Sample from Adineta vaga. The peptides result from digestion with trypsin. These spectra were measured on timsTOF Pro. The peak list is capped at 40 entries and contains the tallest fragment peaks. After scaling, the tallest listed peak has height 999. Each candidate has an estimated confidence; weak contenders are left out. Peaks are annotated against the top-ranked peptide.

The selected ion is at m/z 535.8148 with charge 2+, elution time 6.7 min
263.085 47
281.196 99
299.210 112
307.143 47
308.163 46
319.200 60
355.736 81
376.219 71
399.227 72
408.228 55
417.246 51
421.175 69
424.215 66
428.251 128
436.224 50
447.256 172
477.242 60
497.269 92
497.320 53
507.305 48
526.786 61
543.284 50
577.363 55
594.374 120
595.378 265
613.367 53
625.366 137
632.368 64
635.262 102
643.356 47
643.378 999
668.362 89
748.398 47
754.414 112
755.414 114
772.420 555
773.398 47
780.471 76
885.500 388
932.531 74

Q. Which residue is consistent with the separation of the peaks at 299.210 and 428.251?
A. The distance between the peaks is 129.041, which fits the residue mass of glutamate (E), 129.043.

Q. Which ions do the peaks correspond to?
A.
b3-H2O+: 281.196
b3+: 299.210
y3+: 319.200
y4+: 376.219
b4+: 428.251
y5+: 447.256
int. PVAGTA: 497.269
y10++: 507.305
y7-H2O+: 625.366
y7+: 643.378
y8-H2O+: 754.414
y8+: 772.420
y9+: 885.500

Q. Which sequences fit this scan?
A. GKIEPVAGTAK
Probability: 0.99
Could also be: none

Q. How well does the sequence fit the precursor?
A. A theoretical m/z of 535.8139 puts the error at +1.8 ppm.

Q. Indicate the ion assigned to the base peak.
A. The ion y7+ accounts for m/z 643.378: the last 7 residues (PVAGTAK), charge 1+.

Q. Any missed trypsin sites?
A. The sequence shows 1: after K2.